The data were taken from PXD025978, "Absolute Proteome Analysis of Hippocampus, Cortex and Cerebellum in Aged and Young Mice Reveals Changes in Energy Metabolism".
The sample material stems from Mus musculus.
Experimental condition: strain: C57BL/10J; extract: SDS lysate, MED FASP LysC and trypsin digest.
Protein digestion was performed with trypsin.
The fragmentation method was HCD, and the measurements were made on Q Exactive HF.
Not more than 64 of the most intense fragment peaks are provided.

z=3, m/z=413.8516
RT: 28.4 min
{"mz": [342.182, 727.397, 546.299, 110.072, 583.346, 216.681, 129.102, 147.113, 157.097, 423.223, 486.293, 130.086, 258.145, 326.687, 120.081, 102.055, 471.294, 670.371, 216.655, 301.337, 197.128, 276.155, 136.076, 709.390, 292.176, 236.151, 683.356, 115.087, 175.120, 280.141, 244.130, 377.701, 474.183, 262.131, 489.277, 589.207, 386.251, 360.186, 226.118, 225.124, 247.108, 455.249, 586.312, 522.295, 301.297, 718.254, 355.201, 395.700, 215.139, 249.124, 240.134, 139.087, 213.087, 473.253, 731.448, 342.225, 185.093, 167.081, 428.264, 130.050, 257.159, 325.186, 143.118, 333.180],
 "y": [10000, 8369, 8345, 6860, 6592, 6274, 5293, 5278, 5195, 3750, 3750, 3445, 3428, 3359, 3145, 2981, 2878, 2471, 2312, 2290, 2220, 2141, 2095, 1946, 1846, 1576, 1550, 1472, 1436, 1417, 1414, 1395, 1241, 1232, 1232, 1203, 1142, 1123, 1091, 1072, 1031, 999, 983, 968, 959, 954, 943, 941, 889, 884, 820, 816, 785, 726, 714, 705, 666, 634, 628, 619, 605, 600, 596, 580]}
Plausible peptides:
* DKDDDEVFEK | 99%
Modified residues: none
Elemental formula: C52H78N12O23
Calculated monoisotopic mass: 1238.5303 Da
Explained intensity: 25%
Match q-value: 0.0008
Taxon: Mus musculus
Neutral mass: 1238.533 Da
Stretches of unproven order: D1-K2
Matched peaks:
  102.055 imm E
  120.081 imm F
  129.102 y1-H2O
  130.086 y1-NH3
  147.113 y1
  226.118 b2-H2O
  244.130 b2
  258.145 y2-H2O
  276.155 y2
  423.223 y3
  474.183 b4
  522.295 y4
  589.207 b5
  718.254 b6